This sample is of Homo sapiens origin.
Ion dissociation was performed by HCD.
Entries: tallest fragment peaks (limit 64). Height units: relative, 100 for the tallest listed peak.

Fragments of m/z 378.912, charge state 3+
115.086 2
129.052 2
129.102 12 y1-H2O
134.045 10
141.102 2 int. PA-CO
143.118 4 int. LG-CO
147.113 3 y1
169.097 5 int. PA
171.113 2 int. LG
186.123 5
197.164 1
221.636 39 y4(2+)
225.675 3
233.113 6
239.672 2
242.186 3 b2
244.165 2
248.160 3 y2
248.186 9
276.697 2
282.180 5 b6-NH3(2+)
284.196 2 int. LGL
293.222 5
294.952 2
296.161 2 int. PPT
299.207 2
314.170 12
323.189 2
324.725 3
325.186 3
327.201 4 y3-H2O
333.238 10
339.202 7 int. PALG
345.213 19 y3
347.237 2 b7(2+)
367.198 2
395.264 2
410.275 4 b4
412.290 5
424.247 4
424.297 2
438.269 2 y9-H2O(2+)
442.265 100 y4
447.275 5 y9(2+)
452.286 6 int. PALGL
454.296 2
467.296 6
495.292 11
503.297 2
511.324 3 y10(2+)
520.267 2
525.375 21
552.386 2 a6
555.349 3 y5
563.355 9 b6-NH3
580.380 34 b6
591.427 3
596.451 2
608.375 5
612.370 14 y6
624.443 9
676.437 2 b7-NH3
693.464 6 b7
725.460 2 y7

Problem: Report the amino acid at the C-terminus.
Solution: Lysine (K)

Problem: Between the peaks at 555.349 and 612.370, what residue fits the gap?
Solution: The peaks are 57.021 apart, matching glycine (G) with residue mass 57.021.

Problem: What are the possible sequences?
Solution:
* LKPALGLPPTK (prob. 0.99)

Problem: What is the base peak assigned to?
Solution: The ion observed at m/z 442.265 is y4. It represents the last 4 residues (PPTK), charge 1+.